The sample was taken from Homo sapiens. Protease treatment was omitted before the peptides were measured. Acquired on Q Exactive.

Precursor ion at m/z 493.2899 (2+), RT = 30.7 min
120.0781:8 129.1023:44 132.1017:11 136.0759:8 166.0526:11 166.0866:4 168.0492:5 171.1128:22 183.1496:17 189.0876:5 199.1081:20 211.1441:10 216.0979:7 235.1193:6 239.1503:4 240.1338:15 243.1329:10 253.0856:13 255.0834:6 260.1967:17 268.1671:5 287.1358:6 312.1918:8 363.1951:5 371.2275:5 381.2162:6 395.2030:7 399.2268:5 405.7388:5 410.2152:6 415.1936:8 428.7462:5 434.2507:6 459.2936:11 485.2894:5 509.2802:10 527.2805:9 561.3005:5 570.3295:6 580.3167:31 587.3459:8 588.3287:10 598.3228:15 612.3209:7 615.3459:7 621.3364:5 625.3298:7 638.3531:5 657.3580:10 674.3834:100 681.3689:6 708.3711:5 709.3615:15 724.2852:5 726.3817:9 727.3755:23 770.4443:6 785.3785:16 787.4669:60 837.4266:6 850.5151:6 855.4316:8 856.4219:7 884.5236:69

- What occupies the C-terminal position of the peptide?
  Leucine or isoleucine (L/I)

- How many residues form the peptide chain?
  9 amino acid residues.

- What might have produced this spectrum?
  TPISQAQKL (99%)

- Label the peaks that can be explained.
  y1	132.1017
y2	260.1967
y4	459.2936
y5	587.3459
y6	674.3834
y7	787.4669
y8	884.5236
b2	199.1081
b3	312.1918
b4	399.2268
b5	527.2805
b6	598.3228
b7	726.3817
y3-NH3	371.2275
y5-NH3	570.3295
y6-NH3	657.3580
y7-NH3	770.4443
y8-NH3++	434.2507
b4-H2O	381.2162
b6-H2O	580.3167
b7-H2O	708.3711
b7-NH3	709.3615
a2	171.1128
int. PI-CO	183.1496
int. PI	211.1441
int. SQ	216.0979
int. SQA	287.1358
int. SQAQ	415.1936
int. PISQAQ	625.3298

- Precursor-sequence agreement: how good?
  The m/z should be 493.2875 in theory, so the error is +4.9 ppm.

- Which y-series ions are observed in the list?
  y1, y2, y4, y5, y6, y7 and y8.

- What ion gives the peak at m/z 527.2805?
  At m/z 527.2805 the ion is b5, which denotes the first 5 residues (TPISQ), charge 1+.

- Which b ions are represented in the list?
  b2, b3, b4, b5, b6 and b7.